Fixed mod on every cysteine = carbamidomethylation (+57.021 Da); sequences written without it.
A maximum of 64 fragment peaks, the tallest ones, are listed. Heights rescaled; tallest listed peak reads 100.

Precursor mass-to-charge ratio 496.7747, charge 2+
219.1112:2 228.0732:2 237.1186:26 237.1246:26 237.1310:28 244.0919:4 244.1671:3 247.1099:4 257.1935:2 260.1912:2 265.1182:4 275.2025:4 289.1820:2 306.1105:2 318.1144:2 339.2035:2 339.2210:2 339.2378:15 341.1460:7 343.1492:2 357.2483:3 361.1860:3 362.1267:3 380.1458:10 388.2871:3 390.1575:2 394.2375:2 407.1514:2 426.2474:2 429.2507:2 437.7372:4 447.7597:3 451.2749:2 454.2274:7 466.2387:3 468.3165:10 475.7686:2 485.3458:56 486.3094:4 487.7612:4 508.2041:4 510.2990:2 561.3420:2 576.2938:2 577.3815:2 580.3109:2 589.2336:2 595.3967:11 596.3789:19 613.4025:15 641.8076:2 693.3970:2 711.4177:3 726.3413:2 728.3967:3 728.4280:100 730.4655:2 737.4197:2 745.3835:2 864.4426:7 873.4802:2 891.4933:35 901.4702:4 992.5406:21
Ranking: {"TYDQPLKK": "99%"}
Modifications: none; Elemental formula: C45H73N11O14; Calculated monoisotopic mass: 991.5338 Da; Precursor mass error: +1.0 ppm; Share of listed intensity explained: 68%; Bond coverage: 5 of 7; Protein match: Dehydratase, IlvD/Edd family (BruAb2_0293, Q579F7); Residues whose order the peaks leave open: L6-K8
Labelled peaks: a2 237.1246, internal DQ 244.0919, b2-H2O 247.1099, b2 265.1182, internal QPL 339.2035, internal PLK 339.2378, internal DQP 341.1460, b3 380.1458, y3 388.2871, y7-NH3^2 437.7372, internal DQPL 454.2274, y4-NH3 468.3165, y4 485.3458, b4 508.2041, y5-NH3 596.3789, y5 613.4025, y6 728.4280, y7-H2O 873.4802, y7 891.4933, precursor 992.5406

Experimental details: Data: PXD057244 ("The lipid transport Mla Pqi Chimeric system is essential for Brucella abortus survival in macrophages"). Sample: Brucella abortus. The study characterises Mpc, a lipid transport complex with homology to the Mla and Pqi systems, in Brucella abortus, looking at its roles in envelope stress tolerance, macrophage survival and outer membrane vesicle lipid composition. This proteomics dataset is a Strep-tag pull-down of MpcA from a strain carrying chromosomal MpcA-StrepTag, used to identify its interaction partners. Recorded for this sample: material: cell lysate; extract: Strep-tag affinity pull-down of MpcA (MagStrep XT beads). The digestion used trypsin. The data come from timsTOF Pro.